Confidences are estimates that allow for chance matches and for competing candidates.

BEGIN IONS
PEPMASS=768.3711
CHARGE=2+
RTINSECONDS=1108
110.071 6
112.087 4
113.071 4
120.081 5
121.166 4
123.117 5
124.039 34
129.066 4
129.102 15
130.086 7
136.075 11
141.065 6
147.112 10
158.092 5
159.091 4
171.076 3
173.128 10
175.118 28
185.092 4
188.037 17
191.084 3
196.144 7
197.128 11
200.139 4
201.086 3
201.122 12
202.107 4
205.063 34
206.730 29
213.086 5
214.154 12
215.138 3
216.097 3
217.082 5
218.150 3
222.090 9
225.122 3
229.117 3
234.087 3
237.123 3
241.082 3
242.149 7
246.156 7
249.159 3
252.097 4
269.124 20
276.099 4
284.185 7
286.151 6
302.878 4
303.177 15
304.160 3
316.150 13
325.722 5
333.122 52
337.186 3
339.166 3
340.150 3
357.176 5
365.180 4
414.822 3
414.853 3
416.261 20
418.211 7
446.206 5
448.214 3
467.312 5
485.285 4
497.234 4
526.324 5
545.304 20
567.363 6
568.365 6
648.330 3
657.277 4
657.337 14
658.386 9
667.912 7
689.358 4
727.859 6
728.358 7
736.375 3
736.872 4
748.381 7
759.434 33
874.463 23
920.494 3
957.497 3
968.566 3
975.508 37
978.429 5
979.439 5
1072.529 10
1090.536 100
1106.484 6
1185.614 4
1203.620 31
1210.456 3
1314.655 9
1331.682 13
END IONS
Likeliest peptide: GM(+15.99)QIDTDTLEIQR
Certainty: firm
Modified residues: oxidation on M2
Elemental formula: C62H106N18O25S
Share of listed intensity explained: 61%
From protein: Nebulette (Nebl, B7ZCI2)
Location: 461-473
Taxon: Mus musculus
Measured neutral mass: 1534.728 Da
Order not fixed by the main ion series: G1-M2
Peak identities:
ion	m/z
immonium R-NH3	112.087
b(2)-CH4SO	141.065
y(1)-NH3	158.092
y(1)	175.118
internal TL-H2O	197.128
internal ID-CO	201.122
b(2)	205.063
internal QI-CO	214.154
internal TL	215.138
internal DT	217.082
internal ID	229.117
internal QI	242.149
b(3)-CH4SO	269.124
internal M(+15.99)Q	276.099
y(2)-NH3	286.151
y(2)	303.177
b(3)	333.122
internal QID	357.176
y(3)	416.261
a(4)	418.211
b(4)	446.206
b(5)-CH4SO	497.234
y(4)	545.304
y(11)-H2O 2+	657.337
y(5)	658.386
parent-CH4SO 2+	736.375
parent-CH4SO 2+ M+1	736.872
y(6)	759.434
y(7)	874.463
y(8)-H2O	957.497
y(8)	975.508
y(9)-H2O	1072.529
y(9)	1090.536
y(10)-H2O	1185.614
y(10)	1203.620
y(11)-NH3	1314.655
y(11)	1331.682

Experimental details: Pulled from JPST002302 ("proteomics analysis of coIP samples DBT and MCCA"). The sample comes from Mus musculus. Experimental condition: treatment: anti-MCCA antibody pull-down. Digestion: trypsin. Run on Q Exactive, fragmented with HCD.